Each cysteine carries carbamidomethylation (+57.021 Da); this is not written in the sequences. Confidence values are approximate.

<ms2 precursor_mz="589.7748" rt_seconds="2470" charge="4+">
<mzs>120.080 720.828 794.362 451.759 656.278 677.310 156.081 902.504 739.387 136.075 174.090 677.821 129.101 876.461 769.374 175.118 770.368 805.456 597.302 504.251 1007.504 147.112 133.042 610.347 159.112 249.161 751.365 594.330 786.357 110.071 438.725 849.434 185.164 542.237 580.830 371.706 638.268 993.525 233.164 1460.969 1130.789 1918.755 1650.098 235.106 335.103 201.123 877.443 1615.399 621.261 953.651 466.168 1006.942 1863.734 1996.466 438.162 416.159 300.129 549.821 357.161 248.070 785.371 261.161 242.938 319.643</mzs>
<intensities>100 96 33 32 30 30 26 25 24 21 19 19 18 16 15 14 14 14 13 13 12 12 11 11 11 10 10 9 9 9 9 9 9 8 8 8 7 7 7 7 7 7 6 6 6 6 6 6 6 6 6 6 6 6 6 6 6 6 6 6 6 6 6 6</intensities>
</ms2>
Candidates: {"(+42.01)-WQQGNIFSCSVMHEALHNR": "secure"}
Elemental formula: C101H150N32O30S2; Precursor mass error: +2.7 ppm; Share of listed intensity explained: 55%; Backbone bonds with an ion: 12 of 18; Protein match: Immunoglobulin heavy constant gamma 3 (IGHG3, P01860); Neutral mass: 2355.070 Da; Residues whose order the peaks leave open: W1-Q2, Q3-G4, S10-V11, A15-N18
Assignments:
110.071	H immonium
120.080	F immonium
133.042	C(cam) immonium
175.118	y1
233.164	IF-CO internal
235.106	FS internal
248.070	SC internal
261.161	IF internal
300.129	QGN internal
335.103	SCS internal
357.161	b2
438.725	y7++
504.251	y8++
542.237	b4
597.302	y10++
610.347	y5
638.268	b5-H2O
656.278	b5
677.310	y11++
720.828	y12++
739.387	y6
751.365	b6-H2O
769.374	b6
785.371	y13-H2O++
794.362	y13++
1007.504	y8

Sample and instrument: The sample derives from Homo sapiens. Digest: trypsin. Precursor fragmentation: HCD.